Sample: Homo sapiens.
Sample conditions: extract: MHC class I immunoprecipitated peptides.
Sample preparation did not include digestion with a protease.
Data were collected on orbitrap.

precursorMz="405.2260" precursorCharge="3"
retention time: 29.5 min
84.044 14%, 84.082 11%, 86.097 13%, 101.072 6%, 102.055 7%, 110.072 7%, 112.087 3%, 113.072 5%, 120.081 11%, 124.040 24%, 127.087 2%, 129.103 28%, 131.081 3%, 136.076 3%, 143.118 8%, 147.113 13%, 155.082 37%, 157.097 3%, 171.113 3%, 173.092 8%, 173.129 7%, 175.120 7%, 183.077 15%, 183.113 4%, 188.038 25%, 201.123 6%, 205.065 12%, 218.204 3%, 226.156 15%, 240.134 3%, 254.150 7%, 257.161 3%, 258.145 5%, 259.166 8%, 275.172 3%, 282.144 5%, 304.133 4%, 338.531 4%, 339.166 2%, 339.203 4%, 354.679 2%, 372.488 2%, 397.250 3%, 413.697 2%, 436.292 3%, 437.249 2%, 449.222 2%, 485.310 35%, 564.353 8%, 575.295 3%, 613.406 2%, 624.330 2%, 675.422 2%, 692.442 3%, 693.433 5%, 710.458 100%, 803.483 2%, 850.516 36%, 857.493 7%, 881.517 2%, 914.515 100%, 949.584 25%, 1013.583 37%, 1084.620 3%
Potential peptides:
#1 EAVGM(+15.99)PKPLQK: 99%
Source protein: Rho guanine nucleotide exchange factor 40 (ARHGEF40, Q8TER5)
Species: Homo sapiens
Measured neutral mass: 1212.656 Da
Peak assignments: 84.044 immonium E-H2O; 84.082 immonium K-NH3; 86.097 immonium L/I; 101.072 immonium Q; 102.055 a1; 129.103 y1-H2O; 143.118 int AV-CO; 147.113 y1; 157.097 int VG; 171.113 int AV; 173.092 a2; 183.077 b2-H2O; 205.065 int GM(+15.99); 226.156 int PK; 257.161 y2-H2O; 258.145 y2-NH3; 275.172 y2; 282.144 b3-H2O; 304.133 int VGM(+15.99); 338.531 y9+++; 339.166 b4-H2O; 339.203 int PLQ; 436.292 int PKPL; 485.310 y4; 564.353 int PKPLQ; 613.406 y5; 693.433 y6-NH3; 710.458 y6; 850.516 y8-CH4SO; 857.493 y7; 914.515 y8; 949.584 y9-CH4SO; 1013.583 y9; 1084.620 y10